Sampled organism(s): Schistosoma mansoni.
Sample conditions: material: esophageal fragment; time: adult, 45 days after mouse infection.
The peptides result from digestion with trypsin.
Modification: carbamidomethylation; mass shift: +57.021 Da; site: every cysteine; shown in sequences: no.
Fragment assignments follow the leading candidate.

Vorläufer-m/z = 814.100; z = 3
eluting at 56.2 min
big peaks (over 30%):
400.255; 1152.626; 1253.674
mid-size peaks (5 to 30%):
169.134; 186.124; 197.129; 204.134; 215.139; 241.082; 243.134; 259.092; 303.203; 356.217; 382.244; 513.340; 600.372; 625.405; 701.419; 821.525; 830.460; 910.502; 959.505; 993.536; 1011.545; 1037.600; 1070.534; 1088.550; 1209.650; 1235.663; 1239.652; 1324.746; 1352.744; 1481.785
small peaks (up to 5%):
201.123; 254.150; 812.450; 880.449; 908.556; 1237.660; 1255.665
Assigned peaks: y4+ = 400.26; b10+ = 1152.63; b11+ = 1253.67; y2+ = 204.13; y10+ = 1088.55; b11-H2O+ = 1235.66; b2+ = 243.13; y9+ = 959.51; y8+ = 830.46; a2+ = 215.14; y7+ = 701.42; a12+ = 1324.75; y6+ = 600.37; b12+ = 1352.74; b5+ = 625.41; b9+ = 1037.60; b3+ = 356.22; b13+ = 1481.79; int(PV-CO) = 169.13; y5+ = 513.34; b7+ = 821.53; int(EE) = 259.09; int(EE-H2O) = 241.08; int(PV) = 197.13; y4-H2O+ = 382.24; y3+ = 303.20; y2-H2O+ = 186.12; y10-H2O+ = 1070.53; y8-H2O+ = 812.45; int(PVG) = 254.15; int(TV) = 201.12; b8+ = 908.56
Rank 1: IELIRPVSEDTVEEETSLPVGK
Match confidence: 99%
Modified residues: none
Calculated mass: 2439.2744 Da
Bonds covered: 17 of 21
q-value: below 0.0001
Protein: Lon protease homolog, mitochondrial (A0A3Q0KL23)
Location: 234-255
Protein's organism: Schistosoma mansoni
Measured neutral mass: 2439.278 Da
Order not fixed by the main ion series: I1-E2, I4-R5, P6-V7, G21-K22